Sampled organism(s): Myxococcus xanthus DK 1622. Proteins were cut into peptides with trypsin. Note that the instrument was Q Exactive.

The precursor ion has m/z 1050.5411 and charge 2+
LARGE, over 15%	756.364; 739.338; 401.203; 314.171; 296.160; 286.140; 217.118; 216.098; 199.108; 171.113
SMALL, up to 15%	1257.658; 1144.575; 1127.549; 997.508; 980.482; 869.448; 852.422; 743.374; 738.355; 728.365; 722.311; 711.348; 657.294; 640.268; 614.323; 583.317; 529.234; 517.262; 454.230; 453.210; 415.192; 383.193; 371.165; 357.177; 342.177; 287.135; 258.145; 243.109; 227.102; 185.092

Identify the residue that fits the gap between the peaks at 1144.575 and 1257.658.
The gap comes to 113.083. The residue that fits is leucine or isoleucine (L/I), residue mass 113.084.

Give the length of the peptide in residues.
20 amino acid residues.

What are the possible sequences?
* NTAQNQVIQFLNTGVASPTP: very high

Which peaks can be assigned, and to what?
- 171.113: int VA
- 185.092: int SP
- 199.108: y2-H2O
- 216.098: b2
- 217.118: y2
- 243.109: int QN
- 258.145: int TGV
- 286.140: int SPT
- 287.135: b3
- 296.160: y3-H2O
- 314.171: y3
- 342.177: int NQV
- 357.177: int ASPT
- 371.165: int QNQ
- 383.193: y4-H2O
- 401.203: y4
- 415.192: b4
- 454.230: y5-H2O
- 529.234: b5
- 640.268: b6-NH3
- 657.294: b6
- 728.365: a7
- 738.355: b7-H2O
- 739.338: b7-NH3
- 756.364: b7
- 852.422: b8-NH3
- 869.448: b8
- 980.482: b9-NH3
- 997.508: b9
- 1127.549: b10-NH3
- 1144.575: b10
- 1257.658: b11

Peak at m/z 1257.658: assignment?
The signal at m/z 1257.658 corresponds to b11, namely the first 11 residues (NTAQNQVIQFL), charge 1+.